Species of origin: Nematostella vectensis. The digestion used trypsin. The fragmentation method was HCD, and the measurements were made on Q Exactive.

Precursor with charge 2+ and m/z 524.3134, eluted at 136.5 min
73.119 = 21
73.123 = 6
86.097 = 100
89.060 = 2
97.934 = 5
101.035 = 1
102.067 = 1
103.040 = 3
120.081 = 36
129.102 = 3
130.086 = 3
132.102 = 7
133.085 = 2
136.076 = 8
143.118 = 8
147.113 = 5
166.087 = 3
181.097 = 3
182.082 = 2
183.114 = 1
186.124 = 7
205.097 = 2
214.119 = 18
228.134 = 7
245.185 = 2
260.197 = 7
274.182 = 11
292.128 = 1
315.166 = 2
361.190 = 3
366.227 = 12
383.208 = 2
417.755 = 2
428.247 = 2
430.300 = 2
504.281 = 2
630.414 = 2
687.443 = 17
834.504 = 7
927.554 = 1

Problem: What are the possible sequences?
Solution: (+43.01)-GLFGSIGIIK 85%

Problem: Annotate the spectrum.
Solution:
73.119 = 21 [unassigned]
73.123 = 6 [unassigned]
86.097 = 100 [immonium L/I]
89.060 = 2 [unassigned]
97.934 = 5 [unassigned]
101.035 = 1 [b1]
102.067 = 1 [unassigned]
103.040 = 3 [unassigned]
120.081 = 36 [immonium F]
129.102 = 3 [y1-H2O]
130.086 = 3 [y1-NH3]
132.102 = 7 [unassigned]
133.085 = 2 [unassigned]
136.076 = 8 [unassigned]
143.118 = 8 [unassigned]
147.113 = 5 [y1]
166.087 = 3 [unassigned]
181.097 = 3 [unassigned]
182.082 = 2 [unassigned]
183.114 = 1 [unassigned]
186.124 = 7 [a2]
205.097 = 2 [int FG]
214.119 = 18 [b2]
228.134 = 7 [unassigned]
245.185 = 2 [unassigned]
260.197 = 7 [y2]
274.182 = 11 [unassigned]
292.128 = 1 [int FGS]
315.166 = 2 [int GSIG]
361.190 = 3 [b3]
366.227 = 12 [unassigned]
383.208 = 2 [unassigned]
417.755 = 2 [y8^2]
428.247 = 2 [unassigned]
430.300 = 2 [y4]
504.281 = 2 [unassigned]
630.414 = 2 [y6]
687.443 = 17 [y7]
834.504 = 7 [y8]
927.554 = 1 [unassigned]